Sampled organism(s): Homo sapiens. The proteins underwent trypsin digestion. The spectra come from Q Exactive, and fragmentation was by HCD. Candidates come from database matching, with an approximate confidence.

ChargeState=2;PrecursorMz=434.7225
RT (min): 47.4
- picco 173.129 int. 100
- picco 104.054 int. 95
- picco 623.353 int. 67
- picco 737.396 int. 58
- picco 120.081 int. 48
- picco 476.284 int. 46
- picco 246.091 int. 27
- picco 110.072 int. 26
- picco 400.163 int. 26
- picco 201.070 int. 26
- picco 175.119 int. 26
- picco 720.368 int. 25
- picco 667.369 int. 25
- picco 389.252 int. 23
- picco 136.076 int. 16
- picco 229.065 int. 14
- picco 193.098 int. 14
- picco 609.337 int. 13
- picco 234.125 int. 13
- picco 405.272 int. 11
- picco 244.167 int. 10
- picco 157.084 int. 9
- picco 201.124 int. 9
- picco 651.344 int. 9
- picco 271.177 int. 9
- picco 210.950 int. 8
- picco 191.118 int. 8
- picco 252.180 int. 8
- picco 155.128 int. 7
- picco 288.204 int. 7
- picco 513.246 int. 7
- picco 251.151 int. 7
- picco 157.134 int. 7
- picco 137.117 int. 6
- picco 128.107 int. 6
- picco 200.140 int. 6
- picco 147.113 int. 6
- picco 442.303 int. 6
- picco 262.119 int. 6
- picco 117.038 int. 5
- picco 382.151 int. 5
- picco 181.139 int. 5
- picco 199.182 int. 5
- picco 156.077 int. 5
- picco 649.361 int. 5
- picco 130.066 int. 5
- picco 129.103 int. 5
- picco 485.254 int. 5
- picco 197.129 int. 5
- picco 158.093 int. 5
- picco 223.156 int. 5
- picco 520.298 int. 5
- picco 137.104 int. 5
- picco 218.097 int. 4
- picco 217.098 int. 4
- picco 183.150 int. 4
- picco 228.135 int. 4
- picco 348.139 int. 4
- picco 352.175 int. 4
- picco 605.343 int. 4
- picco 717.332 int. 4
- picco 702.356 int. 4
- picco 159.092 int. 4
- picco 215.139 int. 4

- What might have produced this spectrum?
  1. MNFSTLR (0.99)

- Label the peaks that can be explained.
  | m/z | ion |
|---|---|
| 104.054 | imm. M |
| 120.081 | imm. F |
| 158.093 | y1-NH3 |
| 175.119 | y1 |
| 197.129 | int(TL-H2O) |
| 215.139 | int(TL) |
| 218.097 | a2 |
| 229.065 | b2-NH3 |
| 234.125 | int(NF-CO) |
| 246.091 | b2 |
| 262.119 | int(NF) |
| 271.177 | y2-NH3 |
| 288.204 | y2 |
| 389.252 | y3 |
| 476.284 | y4 |
| 605.343 | y5-H2O |
| 623.353 | y5 |
| 720.368 | y6-NH3 |
| 737.396 | y6 |